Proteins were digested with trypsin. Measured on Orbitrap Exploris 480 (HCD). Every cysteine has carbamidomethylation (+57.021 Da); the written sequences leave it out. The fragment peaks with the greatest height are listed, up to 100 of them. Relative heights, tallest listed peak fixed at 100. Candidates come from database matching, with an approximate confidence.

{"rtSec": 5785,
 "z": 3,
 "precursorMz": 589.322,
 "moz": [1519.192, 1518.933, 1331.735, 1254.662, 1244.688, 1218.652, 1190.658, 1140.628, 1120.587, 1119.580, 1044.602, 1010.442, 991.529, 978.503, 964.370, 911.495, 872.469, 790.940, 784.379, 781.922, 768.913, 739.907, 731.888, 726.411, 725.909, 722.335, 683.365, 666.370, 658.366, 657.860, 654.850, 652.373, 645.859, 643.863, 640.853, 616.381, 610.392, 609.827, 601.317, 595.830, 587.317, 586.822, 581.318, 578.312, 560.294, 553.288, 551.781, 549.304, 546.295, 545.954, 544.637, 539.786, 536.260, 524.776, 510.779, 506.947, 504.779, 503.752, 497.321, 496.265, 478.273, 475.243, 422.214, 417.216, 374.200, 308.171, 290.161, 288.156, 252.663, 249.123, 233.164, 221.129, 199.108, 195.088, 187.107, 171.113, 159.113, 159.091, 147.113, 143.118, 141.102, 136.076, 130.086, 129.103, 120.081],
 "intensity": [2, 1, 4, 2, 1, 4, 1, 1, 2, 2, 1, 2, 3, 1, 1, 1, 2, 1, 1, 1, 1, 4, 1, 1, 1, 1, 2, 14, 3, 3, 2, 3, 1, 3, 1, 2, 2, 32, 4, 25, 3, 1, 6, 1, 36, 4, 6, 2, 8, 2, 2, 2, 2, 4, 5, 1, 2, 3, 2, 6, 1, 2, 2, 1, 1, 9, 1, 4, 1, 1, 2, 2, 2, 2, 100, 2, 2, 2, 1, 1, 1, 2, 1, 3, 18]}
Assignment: LGHNNWLRQVLFTPA
Posterior probability: 0.99
Competing matches: none found
Mods: none
Explained intensity: 68%
Bonds covered: 11 of 14
Neutral mass: 1764.944 Da
Peptide ends: one end was not made by the enzyme
Residues the ladder does not order: L1-G2, L7-R8, P14-A15
Fragment annotation: [(187.107, "y2"), (288.156, "y3"), (171.113, "b2"), (308.171, "b3"), (422.214, "b4"), (536.260, "b5"), (722.335, "b6"), (991.529, "b8"), (496.265, "b8(2+)"), (1119.580, "b9"), (560.294, "b9(2+)"), (1218.652, "b10"), (609.827, "b10(2+)"), (1331.735, "b11"), (666.370, "b11(2+)"), (739.907, "b12(2+)"), (417.216, "y4-H2O"), (290.161, "b3-H2O"), (551.781, "b9-NH3(2+)"), (601.317, "b10-NH3(2+)"), (657.860, "b11-NH3(2+)"), (781.922, "b13-NH3(2+)"), (143.118, "a2"), (1190.658, "a10"), (195.088, "int GH"), (199.108, "int TP"), (221.129, "int FT-CO"), (249.123, "int FT"), (497.321, "int LRQV"), (120.081, "imm F"), (159.091, "imm W"), (658.366, "b11-NH3(2+) isotope"), (1120.587, "b9 isotope")]